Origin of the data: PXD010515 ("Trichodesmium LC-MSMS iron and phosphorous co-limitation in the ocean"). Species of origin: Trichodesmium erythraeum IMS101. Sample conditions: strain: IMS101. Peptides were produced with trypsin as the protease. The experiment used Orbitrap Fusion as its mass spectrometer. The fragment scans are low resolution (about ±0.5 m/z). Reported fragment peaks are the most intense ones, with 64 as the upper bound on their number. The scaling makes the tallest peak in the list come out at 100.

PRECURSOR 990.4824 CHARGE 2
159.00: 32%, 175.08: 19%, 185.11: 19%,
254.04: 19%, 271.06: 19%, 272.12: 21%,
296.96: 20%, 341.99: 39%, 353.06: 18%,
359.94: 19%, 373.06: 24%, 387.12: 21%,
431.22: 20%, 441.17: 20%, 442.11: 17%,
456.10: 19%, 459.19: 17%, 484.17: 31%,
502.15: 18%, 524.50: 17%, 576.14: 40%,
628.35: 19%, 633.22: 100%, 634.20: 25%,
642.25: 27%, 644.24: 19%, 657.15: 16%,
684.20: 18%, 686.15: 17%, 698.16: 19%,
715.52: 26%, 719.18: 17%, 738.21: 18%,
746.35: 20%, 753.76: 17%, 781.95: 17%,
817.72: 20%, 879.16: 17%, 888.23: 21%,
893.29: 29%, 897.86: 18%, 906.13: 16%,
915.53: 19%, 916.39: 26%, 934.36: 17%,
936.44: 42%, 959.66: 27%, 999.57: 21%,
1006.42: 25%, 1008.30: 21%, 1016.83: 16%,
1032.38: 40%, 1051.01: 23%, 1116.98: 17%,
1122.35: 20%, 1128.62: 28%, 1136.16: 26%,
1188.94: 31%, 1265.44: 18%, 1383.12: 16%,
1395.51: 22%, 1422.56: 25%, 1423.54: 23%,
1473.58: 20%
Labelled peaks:
ion	m/z
y6	576.14
y7 +G	633.22
y8 +I	746.35
y9 +F	893.29
y10 +L	1006.42
b4	359.94
y4-NH3	373.06
y5-NH3	502.15
b2-NH3	185.11
b3-H2O	271.06
b3-NH3	272.12
b4-H2O	341.99
b5-NH3	456.10
b7-NH3	684.20
y7 M+1	634.20
Plausible peptides:
* NSSALLDSADLFIGGEGADK - probable
Modified residues: none
Molecular formula: C84H134N22O33
Mass error: +1.0 ppm
Matched intensity: 29%
Bond coverage: 6 of 19
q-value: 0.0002
Taxon: Trichodesmium erythraeum
Neutral mass: 1978.950 Da
Order not shown by the fragments: N1-A4, L5-D10, G15-K20